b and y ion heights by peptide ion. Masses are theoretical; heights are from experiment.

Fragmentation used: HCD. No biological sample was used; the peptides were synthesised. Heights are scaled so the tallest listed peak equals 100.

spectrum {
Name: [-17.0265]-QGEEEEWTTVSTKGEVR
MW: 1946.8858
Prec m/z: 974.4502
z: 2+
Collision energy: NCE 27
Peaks
m/z 175.119 intensidad 12.0 = y1
m/z 274.187 intensidad 31.0 = y2
m/z 298.103 intensidad 14.0 = b3
m/z 403.230 intensidad 3.0 = y3
m/z 427.146 intensidad 28.0 = b4
m/z 460.251 intensidad 35.0 = y4
m/z 488.775 intensidad 2.0 = y9 2+
m/z 539.299 intensidad 11.0 = y10 2+
m/z 556.189 intensidad 45.0 = b5
m/z 588.346 intensidad 15.0 = y5
m/z 632.338 intensidad 34.0 = y11 2+
m/z 685.231 intensidad 67.0 = b6
m/z 689.394 intensidad 19.0 = y6
m/z 696.859 intensidad 23.0 = y12 2+
m/z 761.381 intensidad 17.0 = y13 2+
m/z 776.426 intensidad 100.0 = y7
m/z 825.902 intensidad 10.0 = y14 2+
m/z 871.310 intensidad 33.0 = b7
m/z 875.495 intensidad 38.0 = y8
m/z 890.423 intensidad 4.0 = y15 2+
m/z 972.358 intensidad 14.0 = b8
m/z 976.542 intensidad 68.0 = y9
m/z 1077.590 intensidad 92.0 = y10
m/z 1263.669 intensidad 49.0 = y11
m/z 1392.712 intensidad 15.0 = y12
m/z 1521.754 intensidad 3.0 = y13
m/z 1674.713 intensidad 5.0 = b15
}

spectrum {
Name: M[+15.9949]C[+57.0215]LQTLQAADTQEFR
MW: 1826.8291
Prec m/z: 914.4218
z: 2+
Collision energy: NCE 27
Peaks
m/z 175.119 intensidad 35.3 = y1
m/z 308.073 intensidad 98.0 = b2
m/z 322.187 intensidad 25.5 = y2
m/z 421.157 intensidad 84.3 = b3
m/z 451.230 intensidad 11.8 = y3
m/z 549.216 intensidad 49.0 = b4
m/z 579.289 intensidad 13.7 = y4
m/z 650.264 intensidad 29.4 = b5
m/z 680.336 intensidad 35.3 = y5
m/z 763.348 intensidad 13.7 = b6
m/z 795.363 intensidad 45.1 = y6
m/z 866.400 intensidad 64.7 = y7
m/z 937.437 intensidad 86.3 = y8
m/z 962.443 intensidad 11.8 = b8
m/z 1065.496 intensidad 100.0 = y9
m/z 1178.580 intensidad 68.6 = y10
m/z 1279.628 intensidad 98.0 = y11
m/z 1407.686 intensidad 49.0 = y12
m/z 1520.770 intensidad 29.4 = y13
}

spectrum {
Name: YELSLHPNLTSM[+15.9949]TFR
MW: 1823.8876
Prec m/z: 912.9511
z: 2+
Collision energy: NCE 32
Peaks
m/z 175.119 intensidad 9.4 = y1
m/z 293.113 intensidad 54.7 = b2
m/z 322.187 intensidad 5.7 = y2
m/z 406.197 intensidad 17.0 = b3
m/z 493.229 intensidad 20.8 = b4
m/z 541.769 intensidad 5.7 = y9 2+
m/z 606.313 intensidad 7.6 = b5
m/z 610.298 intensidad 15.1 = y10 2+
m/z 657.302 intensidad 1.9 = y5
m/z 710.356 intensidad 5.7 = y12 2+
m/z 743.372 intensidad 39.6 = b6
m/z 758.350 intensidad 5.7 = y6
m/z 766.898 intensidad 7.6 = y13 2+
m/z 871.434 intensidad 3.8 = y7
m/z 954.468 intensidad 1.9 = b8
m/z 985.477 intensidad 7.6 = y8
m/z 1082.530 intensidad 100.0 = y9
m/z 1168.600 intensidad 1.9 = b10
m/z 1219.589 intensidad 20.8 = y10
m/z 1332.673 intensidad 1.9 = y11
m/z 1419.705 intensidad 3.8 = y12
}

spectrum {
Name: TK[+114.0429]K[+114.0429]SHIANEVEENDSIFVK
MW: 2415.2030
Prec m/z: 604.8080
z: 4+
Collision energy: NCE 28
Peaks
m/z 147.113 intensidad 9.0 = y1
m/z 246.181 intensidad 6.0 = y2
m/z 344.193 intensidad 4.0 = b2
m/z 393.250 intensidad 14.0 = y3
m/z 411.721 intensidad 2.0 = y7 2+
m/z 413.214 intensidad 4.0 = b9 3+
m/z 462.257 intensidad 2.0 = b6 2+
m/z 476.243 intensidad 1.0 = y8 2+
m/z 497.775 intensidad 3.0 = b7 2+
m/z 506.334 intensidad 5.0 = y4
m/z 532.266 intensidad 2.0 = b12 3+
m/z 554.797 intensidad 16.0 = b8 2+
m/z 586.331 intensidad 2.0 = b3
m/z 593.366 intensidad 14.0 = y5
m/z 608.622 intensidad 2.0 = b14 3+
m/z 619.318 intensidad 100.0 = b9 2+
m/z 668.852 intensidad 37.0 = b10 2+
m/z 673.363 intensidad 1.0 = b4
m/z 708.393 intensidad 14.0 = y6
m/z 733.373 intensidad 24.0 = b11 2+
m/z 797.895 intensidad 8.0 = b12 2+
m/z 822.436 intensidad 21.0 = y7
m/z 912.430 intensidad 1.0 = b14 2+
m/z 923.506 intensidad 3.0 = b6
m/z 951.478 intensidad 15.0 = y8
m/z 955.946 intensidad 2.0 = b15 2+
m/z 994.543 intensidad 3.0 = b7
m/z 1012.488 intensidad 1.0 = b16 2+
m/z 1080.521 intensidad 15.0 = y9
}

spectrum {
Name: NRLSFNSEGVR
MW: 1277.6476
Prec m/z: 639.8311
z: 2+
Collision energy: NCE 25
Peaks
m/z 175.119 intensidad 59.1 = y1
m/z 271.151 intensidad 31.8 = b2
m/z 331.209 intensidad 100.0 = y3
m/z 384.235 intensidad 9.1 = b3
m/z 503.241 intensidad 4.5 = b9 2+
m/z 547.283 intensidad 9.1 = y5
m/z 582.810 intensidad 9.1 = y10 2+
m/z 661.326 intensidad 9.1 = y6
m/z 732.379 intensidad 9.1 = b6
m/z 808.395 intensidad 9.1 = y7
m/z 819.411 intensidad 4.5 = b7
m/z 895.427 intensidad 27.3 = y8
m/z 948.453 intensidad 59.1 = b8
m/z 1005.475 intensidad 13.6 = b9
m/z 1008.511 intensidad 40.9 = y9
m/z 1104.543 intensidad 31.8 = b10
}

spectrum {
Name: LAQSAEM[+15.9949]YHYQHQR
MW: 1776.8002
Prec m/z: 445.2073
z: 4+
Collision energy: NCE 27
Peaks
m/z 175.119 intensidad 7.2 = y1
m/z 185.128 intensidad 39.1 = b2
m/z 220.622 intensidad 2.9 = y3 2+
m/z 303.178 intensidad 10.1 = y2
m/z 313.187 intensidad 4.3 = b3
m/z 366.183 intensidad 8.7 = y5 2+
m/z 393.510 intensidad 2.9 = y8 3+
m/z 400.219 intensidad 1.4 = b4
m/z 434.712 intensidad 18.8 = y6 2+
m/z 436.524 intensidad 5.8 = y9 3+
m/z 440.236 intensidad 14.5 = y3
m/z 460.203 intensidad 23.2 = y10 3+
m/z 489.214 intensidad 20.3 = y11 3+
m/z 516.244 intensidad 31.9 = y7 2+
m/z 531.900 intensidad 4.3 = y12 3+
m/z 535.237 intensidad 1.4 = b13 3+
m/z 568.295 intensidad 13.0 = y4
m/z 589.762 intensidad 44.9 = y8 2+
m/z 654.283 intensidad 56.5 = y9 2+
m/z 689.802 intensidad 43.5 = y10 2+
m/z 731.358 intensidad 23.2 = y5
m/z 733.318 intensidad 100.0 = y11 2+
m/z 868.417 intensidad 7.2 = y6
m/z 1031.481 intensidad 1.4 = y7
}

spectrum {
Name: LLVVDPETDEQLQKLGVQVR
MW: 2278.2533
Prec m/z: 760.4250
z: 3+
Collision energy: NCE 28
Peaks
m/z 175.119 intensidad 2.0 = y1
m/z 227.175 intensidad 45.0 = b2
m/z 326.244 intensidad 20.0 = b3
m/z 402.246 intensidad 2.0 = y3
m/z 425.312 intensidad 3.0 = b4
m/z 540.339 intensidad 4.0 = b5
m/z 558.336 intensidad 6.0 = y5
m/z 649.383 intensidad 2.0 = y11 2+
m/z 671.420 intensidad 4.0 = y6
m/z 706.896 intensidad 3.0 = y12 2+
m/z 757.420 intensidad 4.0 = y13 2+
m/z 799.515 intensidad 4.0 = y7
m/z 821.942 intensidad 3.0 = y14 2+
m/z 861.470 intensidad 3.0 = b15 2+
m/z 870.468 intensidad 100.0 = y15 2+
m/z 927.573 intensidad 3.0 = y8
m/z 927.981 intensidad 49.0 = y16 2+
m/z 977.516 intensidad 48.0 = y17 2+
m/z 1027.050 intensidad 34.0 = y18 2+
m/z 1040.657 intensidad 2.0 = y9
m/z 1083.592 intensidad 3.0 = y19 2+
}